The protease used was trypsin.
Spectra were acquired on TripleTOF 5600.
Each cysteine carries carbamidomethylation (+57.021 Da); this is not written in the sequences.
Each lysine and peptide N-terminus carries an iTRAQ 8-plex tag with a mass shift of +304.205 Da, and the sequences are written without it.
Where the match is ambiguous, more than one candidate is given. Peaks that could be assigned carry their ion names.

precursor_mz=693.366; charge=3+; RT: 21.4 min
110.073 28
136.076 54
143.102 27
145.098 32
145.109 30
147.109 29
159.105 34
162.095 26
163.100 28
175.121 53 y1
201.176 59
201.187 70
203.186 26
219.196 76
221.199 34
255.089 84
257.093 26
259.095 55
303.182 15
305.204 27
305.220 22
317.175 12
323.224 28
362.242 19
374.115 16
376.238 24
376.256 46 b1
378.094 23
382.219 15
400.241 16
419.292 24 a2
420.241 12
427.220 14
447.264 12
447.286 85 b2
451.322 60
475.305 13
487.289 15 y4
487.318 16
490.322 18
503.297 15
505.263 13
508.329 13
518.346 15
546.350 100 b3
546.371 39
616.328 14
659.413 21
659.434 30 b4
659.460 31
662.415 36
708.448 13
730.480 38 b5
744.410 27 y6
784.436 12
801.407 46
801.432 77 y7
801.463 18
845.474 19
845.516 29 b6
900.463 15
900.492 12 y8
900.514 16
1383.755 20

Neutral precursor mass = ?
Computed: 2077.076 Da. Method: (m/z − 1.00728) × 3.

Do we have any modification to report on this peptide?
Yes, list oxidation on M7.

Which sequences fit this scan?
AAVLADM(ox)DAVGQEAQLR
ID confidence: firm, 99%

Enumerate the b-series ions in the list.
b1, b2, b3, b4, b5 and b6.